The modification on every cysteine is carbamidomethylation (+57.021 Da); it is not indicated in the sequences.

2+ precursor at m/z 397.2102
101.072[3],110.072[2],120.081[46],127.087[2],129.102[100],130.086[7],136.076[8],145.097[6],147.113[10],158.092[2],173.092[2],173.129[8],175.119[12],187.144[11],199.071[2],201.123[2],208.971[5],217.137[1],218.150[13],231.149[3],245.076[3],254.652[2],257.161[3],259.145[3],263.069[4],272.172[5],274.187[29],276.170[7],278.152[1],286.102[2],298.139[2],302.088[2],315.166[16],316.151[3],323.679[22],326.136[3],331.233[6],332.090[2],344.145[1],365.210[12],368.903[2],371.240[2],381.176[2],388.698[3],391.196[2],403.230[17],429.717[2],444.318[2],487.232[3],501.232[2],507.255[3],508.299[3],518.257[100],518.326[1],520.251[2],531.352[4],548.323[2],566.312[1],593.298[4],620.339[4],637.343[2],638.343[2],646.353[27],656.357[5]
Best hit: M(ox)DSIIAK
Estimated confidence: good, 90%
Modifications: oxidation on M1
Molecular formula: C33H60N8O12S
Theoretical neutral mass: 792.4051 Da
Error: +0.9 ppm
Protein: Probable phosphoketolase (BSQ49_05445, A0A3Q8CC37)
Organism: Liquorilactobacillus hordei
Residues whose order the peaks leave open: M1-D2
Marked peaks: 129.102 is y1-H2O | 130.086 is y1-NH3 | 147.113 is y1 | 199.071 is b2-CH4SO | 201.123 is y2-NH3 | 218.150 is y2 | 263.069 is b2 | 286.102 is b3-CH4SO | 331.233 is y3 | 332.090 is b3-H2O | 365.210 is p-CH4SO++ | 388.698 is p-NH3++ | 444.318 is y4 | 531.352 is y5

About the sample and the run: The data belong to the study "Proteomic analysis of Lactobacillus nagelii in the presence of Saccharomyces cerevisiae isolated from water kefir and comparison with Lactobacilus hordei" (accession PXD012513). Conditions of this sample: organism: Liquorilactobacillus hordei; strain: TMW 1.1822; material: whole culture cells; treatment: none (single culture); time: 10 hour; medium: water kefir medium. Digestion: trypsin. The spectra come from Q Exactive HF, and fragmentation was by HCD.